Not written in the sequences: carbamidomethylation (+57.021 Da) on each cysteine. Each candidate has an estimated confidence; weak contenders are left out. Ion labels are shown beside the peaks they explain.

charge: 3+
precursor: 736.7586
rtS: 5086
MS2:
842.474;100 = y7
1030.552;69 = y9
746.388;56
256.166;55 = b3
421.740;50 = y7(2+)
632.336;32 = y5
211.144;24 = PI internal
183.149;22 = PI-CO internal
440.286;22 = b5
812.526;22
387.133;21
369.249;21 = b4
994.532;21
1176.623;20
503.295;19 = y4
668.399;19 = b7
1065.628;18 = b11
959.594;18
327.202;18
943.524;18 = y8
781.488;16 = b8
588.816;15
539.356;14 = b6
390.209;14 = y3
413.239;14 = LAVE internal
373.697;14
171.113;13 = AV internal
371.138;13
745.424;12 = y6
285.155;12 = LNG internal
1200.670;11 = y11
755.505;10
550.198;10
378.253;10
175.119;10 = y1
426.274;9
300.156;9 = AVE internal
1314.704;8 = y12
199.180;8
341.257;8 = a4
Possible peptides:
#1 AALLAVEILNGISTPIEITNR (prob. 99%)
PTMs: none
Elemental formula: C98H170N26O31
Calculated monoisotopic mass: 2207.2525 Da
Backbone bonds with an ion: 17 of 20
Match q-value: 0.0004
Protein match: T-complex protein 1 subunit delta (PSYICH_LOCUS4729, A0A9P0GAJ2)
Organism: Psylliodes chrysocephalus

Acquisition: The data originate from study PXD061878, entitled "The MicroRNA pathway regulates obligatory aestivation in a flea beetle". Species of origin: Psylliodes chrysocephalus. The sample: material: whole body, adult females (pool of 4). Proteins were subjected to digestion with trypsin. These are HCD spectra acquired on Q Exactive.